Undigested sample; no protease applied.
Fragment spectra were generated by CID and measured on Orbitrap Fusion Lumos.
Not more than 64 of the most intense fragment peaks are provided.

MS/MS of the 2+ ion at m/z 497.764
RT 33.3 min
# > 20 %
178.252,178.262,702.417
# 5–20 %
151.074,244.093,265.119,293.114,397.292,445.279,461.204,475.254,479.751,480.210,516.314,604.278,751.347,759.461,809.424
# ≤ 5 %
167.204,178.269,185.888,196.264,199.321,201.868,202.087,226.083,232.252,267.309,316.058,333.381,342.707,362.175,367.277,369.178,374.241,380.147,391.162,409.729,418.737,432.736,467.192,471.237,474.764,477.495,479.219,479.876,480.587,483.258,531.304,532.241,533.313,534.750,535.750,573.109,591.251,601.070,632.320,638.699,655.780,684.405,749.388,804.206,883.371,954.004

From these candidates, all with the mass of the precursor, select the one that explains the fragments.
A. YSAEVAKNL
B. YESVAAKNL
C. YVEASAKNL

Final answer: B, YESVAAKNL. Matched b and y ion counts: 3 for A, 8 for B and 3 for C.

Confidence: 0.99
Peak annotations:
| m/z | ion |
|---|---|
| 374.241 | y3 |
| 445.279 | y4 |
| 516.314 | y5 |
| 702.417 | y7 |
| 293.114 | b2 |
| 380.147 | b3 |
| 479.219 | b4 |
| 749.388 | b7 |
| 684.405 | y7-18 |
| 342.707 | y7-18(2+) |
| 461.204 | b4-18 |
| 532.241 | b5-18 |
| 265.119 | a2 |